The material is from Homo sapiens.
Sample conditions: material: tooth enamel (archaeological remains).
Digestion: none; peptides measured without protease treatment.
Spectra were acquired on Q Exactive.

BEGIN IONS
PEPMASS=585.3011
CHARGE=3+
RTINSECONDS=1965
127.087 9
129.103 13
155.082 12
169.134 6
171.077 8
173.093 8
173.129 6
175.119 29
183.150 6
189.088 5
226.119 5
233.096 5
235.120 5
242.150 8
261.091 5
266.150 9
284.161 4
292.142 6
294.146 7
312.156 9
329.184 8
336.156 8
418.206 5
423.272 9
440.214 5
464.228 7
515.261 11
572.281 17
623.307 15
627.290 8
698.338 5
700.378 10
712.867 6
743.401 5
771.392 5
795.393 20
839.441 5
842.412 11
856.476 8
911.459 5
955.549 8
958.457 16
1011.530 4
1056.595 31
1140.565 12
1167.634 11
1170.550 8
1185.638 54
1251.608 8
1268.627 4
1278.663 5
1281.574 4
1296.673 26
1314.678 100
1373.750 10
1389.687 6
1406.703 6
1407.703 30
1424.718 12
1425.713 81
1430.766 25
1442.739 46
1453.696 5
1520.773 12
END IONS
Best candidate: (-17.03)-QSLQEETVRKGPAGDR [99%]
Mods: cyclisation to pyroglutamate on the N-terminus
Chemical formula: C72H120N24O27
Monoisotopic mass: 1752.8755 Da
Precursor error: +3.4 ppm
Backbone bonds with an ion: 11 of 15
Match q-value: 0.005
Species: Homo sapiens
Observed mass: 1752.881 Da
Order taken from the database: Q1-L3, A13-D15
Peak labels: y12 = 1314.678; y13-17 = 1425.713; y11 = 1185.638; y13 = 1442.739; y10 = 1056.595; y1 = 175.119; y12-18 = 1296.673; y6 = 572.281; int. GP = 155.082; y13-18 = 1424.718; y5 = 515.261; y11-18 = 1167.634; y7 = 700.378; int. GP-28 = 127.087; b3 = 312.156; int. SLQ = 329.184; y9 = 955.549; int. LQ = 242.150; y8 = 856.476; a2 = 171.077; b3-18 = 294.146; y13-18^2 = 712.867; b4 = 440.214; y4 = 418.206; int. GPA = 226.119; a3 = 284.161